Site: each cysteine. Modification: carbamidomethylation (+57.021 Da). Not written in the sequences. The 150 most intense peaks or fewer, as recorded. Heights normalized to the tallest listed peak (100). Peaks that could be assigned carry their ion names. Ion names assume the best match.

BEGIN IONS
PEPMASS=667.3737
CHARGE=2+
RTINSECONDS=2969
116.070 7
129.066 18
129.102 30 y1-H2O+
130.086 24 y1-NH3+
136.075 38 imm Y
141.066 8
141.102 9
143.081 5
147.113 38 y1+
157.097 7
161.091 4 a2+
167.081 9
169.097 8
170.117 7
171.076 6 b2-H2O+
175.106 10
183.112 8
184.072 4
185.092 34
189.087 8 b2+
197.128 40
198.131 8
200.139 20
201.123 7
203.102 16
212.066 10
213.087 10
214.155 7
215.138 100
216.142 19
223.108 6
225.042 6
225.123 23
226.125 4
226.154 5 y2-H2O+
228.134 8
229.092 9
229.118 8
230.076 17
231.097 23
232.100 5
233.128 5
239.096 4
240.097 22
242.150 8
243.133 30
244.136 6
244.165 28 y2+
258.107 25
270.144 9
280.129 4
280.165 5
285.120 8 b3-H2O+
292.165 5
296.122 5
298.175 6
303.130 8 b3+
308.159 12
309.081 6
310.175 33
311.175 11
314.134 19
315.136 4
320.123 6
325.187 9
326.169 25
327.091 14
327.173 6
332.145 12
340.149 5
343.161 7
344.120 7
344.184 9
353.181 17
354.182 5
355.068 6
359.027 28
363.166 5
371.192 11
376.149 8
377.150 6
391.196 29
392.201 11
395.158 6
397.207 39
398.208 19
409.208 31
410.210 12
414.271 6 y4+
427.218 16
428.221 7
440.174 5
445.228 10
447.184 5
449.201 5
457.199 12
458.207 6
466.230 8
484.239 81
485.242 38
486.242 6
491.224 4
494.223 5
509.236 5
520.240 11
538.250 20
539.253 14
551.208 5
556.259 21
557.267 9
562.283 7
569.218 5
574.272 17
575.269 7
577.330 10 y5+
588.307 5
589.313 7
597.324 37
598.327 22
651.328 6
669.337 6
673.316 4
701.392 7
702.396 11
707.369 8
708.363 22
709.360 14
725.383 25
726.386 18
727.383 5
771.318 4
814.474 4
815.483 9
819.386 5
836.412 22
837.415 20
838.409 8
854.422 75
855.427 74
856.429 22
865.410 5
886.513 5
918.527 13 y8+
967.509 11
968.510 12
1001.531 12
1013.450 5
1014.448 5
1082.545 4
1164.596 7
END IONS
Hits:
* STNIDLIYGLPK, 0.90
Mods: none | Bonds covered: 7 of 11 | Measured neutral mass: 1332.733 Da

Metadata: Digestion was done with trypsin. The spectra come from Q Exactive, and fragmentation was by HCD.